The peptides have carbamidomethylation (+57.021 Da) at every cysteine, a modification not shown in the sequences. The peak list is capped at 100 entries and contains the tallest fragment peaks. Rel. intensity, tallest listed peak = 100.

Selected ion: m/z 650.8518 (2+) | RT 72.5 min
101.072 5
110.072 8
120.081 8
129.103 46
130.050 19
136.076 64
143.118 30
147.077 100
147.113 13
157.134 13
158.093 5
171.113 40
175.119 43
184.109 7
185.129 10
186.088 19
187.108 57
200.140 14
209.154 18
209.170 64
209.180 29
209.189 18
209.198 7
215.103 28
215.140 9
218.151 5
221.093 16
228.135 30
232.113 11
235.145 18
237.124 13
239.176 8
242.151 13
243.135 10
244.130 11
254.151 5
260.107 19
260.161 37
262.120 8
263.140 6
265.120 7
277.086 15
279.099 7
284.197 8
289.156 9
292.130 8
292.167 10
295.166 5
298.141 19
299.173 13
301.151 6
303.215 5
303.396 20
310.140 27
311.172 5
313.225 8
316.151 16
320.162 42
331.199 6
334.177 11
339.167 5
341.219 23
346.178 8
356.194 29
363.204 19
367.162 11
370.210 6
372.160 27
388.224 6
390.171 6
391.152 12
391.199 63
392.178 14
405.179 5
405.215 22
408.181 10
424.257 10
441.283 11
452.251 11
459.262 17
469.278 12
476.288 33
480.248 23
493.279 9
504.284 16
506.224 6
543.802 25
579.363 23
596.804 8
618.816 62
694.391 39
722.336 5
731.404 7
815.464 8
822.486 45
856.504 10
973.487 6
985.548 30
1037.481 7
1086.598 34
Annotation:
ion	m/z
y1	175.119
y2	303.215
y4	579.363
y5	694.391
y6	822.486
y7	985.548
y7²⁺	493.279
y8	1086.598
y8²⁺	543.802
b2	215.103
b3	316.151
b6	722.336
y1-NH3	158.093
b3-H2O	298.141
a2	187.108
imm Y	136.076
Sequence: DVTYKDYLKR, 99%
Calculated mass: 1299.6823 Da
Explained intensity: 24%

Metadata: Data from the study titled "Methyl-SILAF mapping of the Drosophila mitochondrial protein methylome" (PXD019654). Derived from Drosophila melanogaster. enzyme=trypsin. Fragmentation type: HCD.